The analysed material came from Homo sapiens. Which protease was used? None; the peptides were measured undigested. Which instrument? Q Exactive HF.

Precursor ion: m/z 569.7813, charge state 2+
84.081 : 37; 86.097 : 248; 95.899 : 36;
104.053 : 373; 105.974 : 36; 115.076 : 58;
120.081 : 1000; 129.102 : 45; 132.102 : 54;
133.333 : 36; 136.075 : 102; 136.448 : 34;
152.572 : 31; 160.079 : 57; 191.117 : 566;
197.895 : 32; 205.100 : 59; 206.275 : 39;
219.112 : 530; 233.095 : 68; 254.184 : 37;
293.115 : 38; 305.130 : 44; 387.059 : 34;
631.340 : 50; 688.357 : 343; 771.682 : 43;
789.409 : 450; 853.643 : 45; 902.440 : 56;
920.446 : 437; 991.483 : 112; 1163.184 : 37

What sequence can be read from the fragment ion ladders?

Neutral mass 1137.548 Da (precursor m/z 569.7813, 2+).

In the y series, reading runs from the C-terminus and begins at water plus a proton (19.018):
y1 132.102: +113.084 = L/I
y 631.340: +499.238 = a gap of unknown composition
y 688.357: +57.017 = G
y 789.409: +101.052 = T
y 920.446: +131.037 = M
y 991.483: +71.037 = A
Last y ion to MH+: 147.07 = F

That gives FAMTG<gap 499.238>L; these steps do not settle the rest. L = Leu or Ile.

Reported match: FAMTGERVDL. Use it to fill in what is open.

ERVD accounts for the 499.238 gap (calc. 499.239).
Whole peptide: calculated 1137.549 Da, measured 1137.548.

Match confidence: 0.99
Marked peaks: y1 +L 132.102, y5 631.340, y6 +G 688.357, y7 +T 789.409, y8 +M 920.446, y9 +A 991.483, b2 +FA 219.112, y8-H2O 902.440, a2 191.117, internal MT-CO 205.100, internal MT 233.095, imm. L/I 86.097, imm. M 104.053, imm. F 120.081